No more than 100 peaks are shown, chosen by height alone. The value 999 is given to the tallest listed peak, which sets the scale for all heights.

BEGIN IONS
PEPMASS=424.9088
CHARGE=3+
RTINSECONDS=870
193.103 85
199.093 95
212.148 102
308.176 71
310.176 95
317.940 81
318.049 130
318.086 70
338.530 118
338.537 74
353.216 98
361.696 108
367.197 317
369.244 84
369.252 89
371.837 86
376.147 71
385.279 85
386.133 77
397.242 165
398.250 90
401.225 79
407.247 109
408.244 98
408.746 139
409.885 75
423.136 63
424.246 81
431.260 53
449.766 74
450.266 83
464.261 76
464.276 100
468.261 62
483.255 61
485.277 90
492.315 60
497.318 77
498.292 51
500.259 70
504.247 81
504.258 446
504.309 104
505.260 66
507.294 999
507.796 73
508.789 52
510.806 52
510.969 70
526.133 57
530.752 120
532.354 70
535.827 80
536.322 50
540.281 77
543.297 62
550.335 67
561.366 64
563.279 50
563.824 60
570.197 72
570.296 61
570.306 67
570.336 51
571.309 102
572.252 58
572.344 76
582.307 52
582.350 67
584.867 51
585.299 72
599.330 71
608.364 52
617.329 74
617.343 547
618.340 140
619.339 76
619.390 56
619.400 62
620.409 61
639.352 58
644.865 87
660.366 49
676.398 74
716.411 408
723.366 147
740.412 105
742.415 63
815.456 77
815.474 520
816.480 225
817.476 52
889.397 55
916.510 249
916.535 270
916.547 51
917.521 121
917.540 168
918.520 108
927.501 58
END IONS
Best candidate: MKPTVVLHGYK (0.99)
Precursor error: -1.1 ppm
Matched intensity: 42%
Bond coverage: 8 of 10
Measured neutral mass: 1271.705 Da
Order not fixed by the main ion series: M1-K2, Y10-K11
Fragment matches:
310.176 y2
338.530 y9^3
367.197 y3
408.244 y7^2
449.766 y8-H2O^2
450.266 y8-H2O^2 13C
498.292 y9-H2O^2
504.258 y4
505.260 y4 13C
507.294 y9^2
507.796 y9^2 13C
540.281 b5-NH3
617.343 y5
639.352 b6-NH3
716.411 y6
815.474 y7
816.480 y7 13C
817.476 y7 13C2
916.535 y8
917.540 y8 13C

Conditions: The sample was sourced from Mus musculus. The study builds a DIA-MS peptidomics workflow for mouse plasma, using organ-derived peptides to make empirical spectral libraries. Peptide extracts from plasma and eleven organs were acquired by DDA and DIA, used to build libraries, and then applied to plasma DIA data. Sample conditions: material: liver; extract: endogenous peptide extract. Protease digestion: not performed. What were the spectra measured on? timsTOF HT.